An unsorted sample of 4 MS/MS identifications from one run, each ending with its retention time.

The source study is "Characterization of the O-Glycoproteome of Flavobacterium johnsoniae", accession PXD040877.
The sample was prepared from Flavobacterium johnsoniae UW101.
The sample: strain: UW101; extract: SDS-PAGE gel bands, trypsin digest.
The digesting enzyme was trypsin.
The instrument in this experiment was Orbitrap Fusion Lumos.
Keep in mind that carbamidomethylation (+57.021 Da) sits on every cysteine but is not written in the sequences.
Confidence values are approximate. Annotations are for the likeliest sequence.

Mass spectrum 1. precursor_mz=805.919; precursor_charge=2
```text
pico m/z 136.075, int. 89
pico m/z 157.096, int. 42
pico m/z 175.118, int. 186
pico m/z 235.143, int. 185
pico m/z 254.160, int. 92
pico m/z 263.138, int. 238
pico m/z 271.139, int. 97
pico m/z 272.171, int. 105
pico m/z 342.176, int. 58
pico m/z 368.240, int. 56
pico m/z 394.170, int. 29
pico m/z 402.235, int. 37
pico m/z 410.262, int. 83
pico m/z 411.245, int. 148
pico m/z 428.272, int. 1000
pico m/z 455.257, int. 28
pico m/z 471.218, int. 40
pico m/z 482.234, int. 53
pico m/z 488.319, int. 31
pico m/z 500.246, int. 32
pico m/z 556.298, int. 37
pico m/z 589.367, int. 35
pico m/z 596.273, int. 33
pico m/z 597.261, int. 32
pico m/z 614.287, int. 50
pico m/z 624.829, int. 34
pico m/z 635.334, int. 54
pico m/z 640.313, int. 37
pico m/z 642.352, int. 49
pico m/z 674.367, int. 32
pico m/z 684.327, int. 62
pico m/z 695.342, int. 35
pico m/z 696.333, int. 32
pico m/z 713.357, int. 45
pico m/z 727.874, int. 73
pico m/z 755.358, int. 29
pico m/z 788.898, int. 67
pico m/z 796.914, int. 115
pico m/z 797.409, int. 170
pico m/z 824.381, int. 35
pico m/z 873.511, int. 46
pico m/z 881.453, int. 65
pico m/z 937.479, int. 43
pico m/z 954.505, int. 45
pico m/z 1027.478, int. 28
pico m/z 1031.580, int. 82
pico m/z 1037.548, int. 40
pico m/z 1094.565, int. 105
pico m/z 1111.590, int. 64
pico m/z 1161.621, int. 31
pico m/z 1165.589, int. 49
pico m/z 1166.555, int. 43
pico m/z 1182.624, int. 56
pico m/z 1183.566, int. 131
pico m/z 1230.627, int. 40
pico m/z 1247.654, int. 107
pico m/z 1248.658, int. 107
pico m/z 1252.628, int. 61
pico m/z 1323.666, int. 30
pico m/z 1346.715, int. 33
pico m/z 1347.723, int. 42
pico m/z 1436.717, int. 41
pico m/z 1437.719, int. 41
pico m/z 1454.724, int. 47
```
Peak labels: 157.096 b2 | 175.118 y1 | 254.160 internal PR | 271.139 b3 | 342.176 b4 | 410.262 y3-H2O | 411.245 y3-NH3 | 428.272 y3 | 455.257 internal VQIN | 471.218 internal QIND | 482.234 b6-H2O | 500.246 b6 | 556.298 y10++ | 596.273 b8-H2O | 597.261 b8-NH3 | 614.287 b8 | 635.334 y12++ | 640.313 y5-NH3 | 695.342 b9-H2O | 696.333 b9-NH3 | 713.357 b9 | 727.874 y14++ | 796.914 precursor-H2O++ | 797.409 precursor-NH3++ | 824.381 b10-NH3 | 881.453 y7-NH3 | 954.505 b11 | 1037.548 y9-NH3 | 1094.565 y10-NH3 | 1111.590 y10 | 1182.624 y11 | 1183.566 b13 | 1252.628 y12-NH3 | 1323.666 y13-NH3 | 1436.717 b15 | 1437.719 y14-NH3
Peptide candidates:
  GVNASAGGVQINDPRR (very strong, 99%)
Eluted at 25.8 min

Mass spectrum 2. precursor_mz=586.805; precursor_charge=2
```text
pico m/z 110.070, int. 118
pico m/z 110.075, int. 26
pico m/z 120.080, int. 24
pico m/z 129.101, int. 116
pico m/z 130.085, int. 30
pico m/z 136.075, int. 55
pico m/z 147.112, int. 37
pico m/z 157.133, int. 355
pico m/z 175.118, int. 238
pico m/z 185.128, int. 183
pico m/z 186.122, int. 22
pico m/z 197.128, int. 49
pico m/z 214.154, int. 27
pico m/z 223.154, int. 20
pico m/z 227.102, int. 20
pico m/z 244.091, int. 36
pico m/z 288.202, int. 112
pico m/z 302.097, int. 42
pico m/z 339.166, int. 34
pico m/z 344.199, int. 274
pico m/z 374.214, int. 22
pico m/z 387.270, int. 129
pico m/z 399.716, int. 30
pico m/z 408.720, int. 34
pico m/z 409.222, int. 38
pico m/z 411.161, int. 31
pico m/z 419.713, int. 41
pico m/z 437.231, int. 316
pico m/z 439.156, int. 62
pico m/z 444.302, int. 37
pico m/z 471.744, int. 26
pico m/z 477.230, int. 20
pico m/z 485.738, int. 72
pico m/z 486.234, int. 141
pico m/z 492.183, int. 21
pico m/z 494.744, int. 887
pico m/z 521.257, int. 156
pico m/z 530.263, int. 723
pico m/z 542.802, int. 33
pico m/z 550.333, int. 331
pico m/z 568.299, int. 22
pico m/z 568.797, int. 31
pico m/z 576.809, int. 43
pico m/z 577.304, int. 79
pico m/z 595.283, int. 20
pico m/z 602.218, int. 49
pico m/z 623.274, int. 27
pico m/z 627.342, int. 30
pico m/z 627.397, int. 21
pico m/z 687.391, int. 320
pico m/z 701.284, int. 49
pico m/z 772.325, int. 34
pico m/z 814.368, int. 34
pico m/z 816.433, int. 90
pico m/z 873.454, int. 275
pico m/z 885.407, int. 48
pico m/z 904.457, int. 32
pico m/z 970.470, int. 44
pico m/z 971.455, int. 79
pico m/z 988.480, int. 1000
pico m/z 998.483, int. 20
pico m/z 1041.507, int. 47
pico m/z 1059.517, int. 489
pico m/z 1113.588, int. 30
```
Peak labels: 110.070 imm(H) | 136.075 imm(Y) | 157.133 a2 | 175.118 y1 | 185.128 b2 | 244.091 internal AN[+0.9840]G | 288.202 y2 | 302.097 internal N[+0.9840]GE | 339.166 b4-H2O | 344.199 y5++ | 387.270 y3 | 399.716 y6-H2O++ | 408.720 y6++ | 437.231 y7++ | 439.156 internal N[+0.9840]GEH | 485.738 y8-H2O++ | 486.234 y8-NH3++ | 494.744 y8++ | 521.257 y9-H2O++ | 530.263 y9++ | 550.333 y4 | 595.283 a6 | 623.274 b6 | 687.391 y5 | 816.433 y6 | 873.454 y7 | 885.407 b8 | 970.470 y8-H2O | 971.455 y8-NH3 | 988.480 y8 | 998.483 b9 | 1041.507 y9-H2O | 1059.517 y9
Peptide candidates:
  IAN[+0.9840]GEHYVIR (very strong, 99%)
Eluted at 27.1 min

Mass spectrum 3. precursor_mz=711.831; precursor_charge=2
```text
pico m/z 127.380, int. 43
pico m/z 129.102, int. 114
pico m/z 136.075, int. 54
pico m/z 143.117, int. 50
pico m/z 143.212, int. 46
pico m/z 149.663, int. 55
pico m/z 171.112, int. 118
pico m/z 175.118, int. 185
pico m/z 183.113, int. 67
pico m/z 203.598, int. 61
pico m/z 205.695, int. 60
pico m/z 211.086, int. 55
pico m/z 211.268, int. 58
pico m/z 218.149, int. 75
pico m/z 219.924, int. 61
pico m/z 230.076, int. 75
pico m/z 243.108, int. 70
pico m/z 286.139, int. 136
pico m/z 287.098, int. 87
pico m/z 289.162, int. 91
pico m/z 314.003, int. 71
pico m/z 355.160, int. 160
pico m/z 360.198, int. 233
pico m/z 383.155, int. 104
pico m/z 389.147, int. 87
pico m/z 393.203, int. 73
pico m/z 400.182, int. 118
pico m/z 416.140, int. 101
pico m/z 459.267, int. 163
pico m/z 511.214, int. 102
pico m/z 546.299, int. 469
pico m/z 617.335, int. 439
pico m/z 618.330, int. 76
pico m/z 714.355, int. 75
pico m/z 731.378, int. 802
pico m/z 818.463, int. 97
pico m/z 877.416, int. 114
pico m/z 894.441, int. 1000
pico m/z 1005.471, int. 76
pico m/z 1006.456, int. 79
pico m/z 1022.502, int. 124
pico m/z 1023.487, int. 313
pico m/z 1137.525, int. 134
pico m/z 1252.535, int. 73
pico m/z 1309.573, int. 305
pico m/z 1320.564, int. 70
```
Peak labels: 136.075 imm(Y) | 143.117 a2 | 171.112 b2 | 175.118 y1 | 230.076 internal DN | 286.139 b3 | 287.098 internal GDN | 289.162 y2 | 360.198 y3 | 383.155 b4-NH3 | 400.182 b4 | 416.140 internal GDNQ[+0.9840] | 459.267 y4 | 511.214 b5-H2O | 546.299 y5 | 617.335 y6 | 714.355 y7-NH3 | 731.378 y7 | 877.416 y8-NH3 | 894.441 y8 | 1005.471 y9-H2O | 1006.456 y9-NH3 | 1023.487 y9 | 1137.525 y10 | 1309.573 y12
Peptide candidates:
  IGDNQ[+0.9840]YNASVANR (strong, 90%)
  IGDN[+0.9840]QYNASVANR (very weak, 10%)
Same sequence; the site is what is uncertain.
Eluted at 26.3 min

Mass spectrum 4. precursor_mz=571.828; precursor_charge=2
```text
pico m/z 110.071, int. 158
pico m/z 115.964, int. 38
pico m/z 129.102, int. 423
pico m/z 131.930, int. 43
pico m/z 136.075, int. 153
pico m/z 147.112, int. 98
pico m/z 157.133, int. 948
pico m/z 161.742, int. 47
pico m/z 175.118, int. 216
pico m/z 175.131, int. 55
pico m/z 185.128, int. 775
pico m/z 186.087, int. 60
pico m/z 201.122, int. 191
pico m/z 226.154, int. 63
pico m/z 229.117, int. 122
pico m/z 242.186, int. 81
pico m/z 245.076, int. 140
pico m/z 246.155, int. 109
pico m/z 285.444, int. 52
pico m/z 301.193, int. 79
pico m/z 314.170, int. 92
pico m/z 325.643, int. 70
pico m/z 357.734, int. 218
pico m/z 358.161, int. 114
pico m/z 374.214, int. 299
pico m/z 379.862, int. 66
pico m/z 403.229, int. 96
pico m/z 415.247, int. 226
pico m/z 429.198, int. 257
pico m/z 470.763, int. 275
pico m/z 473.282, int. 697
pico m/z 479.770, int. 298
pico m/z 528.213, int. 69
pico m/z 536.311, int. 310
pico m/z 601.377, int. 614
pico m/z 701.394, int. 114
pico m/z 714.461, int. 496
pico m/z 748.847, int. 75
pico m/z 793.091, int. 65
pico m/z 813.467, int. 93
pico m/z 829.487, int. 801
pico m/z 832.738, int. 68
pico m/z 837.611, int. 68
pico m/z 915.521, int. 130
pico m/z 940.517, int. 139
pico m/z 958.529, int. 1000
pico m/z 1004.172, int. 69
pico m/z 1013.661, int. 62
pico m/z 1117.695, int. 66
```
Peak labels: 157.133 a2 | 175.118 y1 | 185.128 b2 | 201.122 internal DL-CO | 229.117 internal DL | 242.186 internal LK | 245.076 internal ED | 246.155 y2 | 301.193 y5++ | 314.170 b3 | 357.734 y6++ | 358.161 internal LED | 374.214 y3 | 415.247 y7++ | 429.198 b4 | 470.763 y8-H2O++ | 473.282 y4 | 479.770 y8++ | 536.311 y9++ | 601.377 y5 | 714.461 y6 | 829.487 y7 | 940.517 y8-H2O | 958.529 y8
Peptide candidates:
  ALEDLKVQAR (very strong, 99%)
Eluted at 26.8 min